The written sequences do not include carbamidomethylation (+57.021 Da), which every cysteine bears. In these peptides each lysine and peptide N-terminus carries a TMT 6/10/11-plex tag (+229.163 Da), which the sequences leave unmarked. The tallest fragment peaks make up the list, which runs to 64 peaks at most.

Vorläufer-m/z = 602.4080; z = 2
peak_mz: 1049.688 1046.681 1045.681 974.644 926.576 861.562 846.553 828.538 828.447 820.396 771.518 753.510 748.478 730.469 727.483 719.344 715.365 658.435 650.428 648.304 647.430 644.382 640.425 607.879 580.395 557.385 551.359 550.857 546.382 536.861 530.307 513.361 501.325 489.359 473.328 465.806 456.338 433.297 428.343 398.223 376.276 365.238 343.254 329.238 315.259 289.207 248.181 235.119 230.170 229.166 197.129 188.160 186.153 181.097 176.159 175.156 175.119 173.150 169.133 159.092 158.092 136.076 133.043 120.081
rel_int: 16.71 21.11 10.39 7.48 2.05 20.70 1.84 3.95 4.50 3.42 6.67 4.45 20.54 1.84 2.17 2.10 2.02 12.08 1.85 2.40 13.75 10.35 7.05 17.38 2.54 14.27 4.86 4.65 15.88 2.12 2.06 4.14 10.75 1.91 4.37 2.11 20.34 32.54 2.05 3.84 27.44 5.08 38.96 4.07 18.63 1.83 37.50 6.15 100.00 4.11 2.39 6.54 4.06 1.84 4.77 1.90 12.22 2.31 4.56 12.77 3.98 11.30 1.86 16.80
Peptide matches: {"LLTTIGK": "95%"}
Modified residues: only the fixed ones
Formula: C50[13C]8H104N10[15N]2O14
Matched intensity: 55%
Backbone bonds with an ion: 6 of 6
What each peak is: [(376.276, "y1"), (433.297, "y2"), (546.382, "y3"), (647.430, "y4"), (748.478, "y5"), (861.562, "y6"), (343.254, "b1"), (456.338, "b2"), (557.385, "b3"), (658.435, "b4"), (771.518, "b5"), (828.538, "b6"), (730.469, "y5-H2O"), (640.425, "b4-H2O"), (753.510, "b5-H2O"), (315.259, "a1"), (428.343, "a2"), (230.170, "intact tag")]

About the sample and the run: The sample was prepared from Homo sapiens. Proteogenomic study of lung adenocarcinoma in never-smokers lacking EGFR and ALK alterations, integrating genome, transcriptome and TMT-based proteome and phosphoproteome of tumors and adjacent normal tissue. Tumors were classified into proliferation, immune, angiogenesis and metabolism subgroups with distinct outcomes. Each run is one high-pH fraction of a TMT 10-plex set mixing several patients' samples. Recorded for this sample: material: lung tissue; clinical group: never-smoker lung adenocarcinoma without EGFR or ALK alteration; extract: tryptic peptides, high-pH reversed-phase fraction, global proteome; fraction: 9. Digestion was done with trypsin. Mass spectrometer Q Exactive, fragmentation HCD.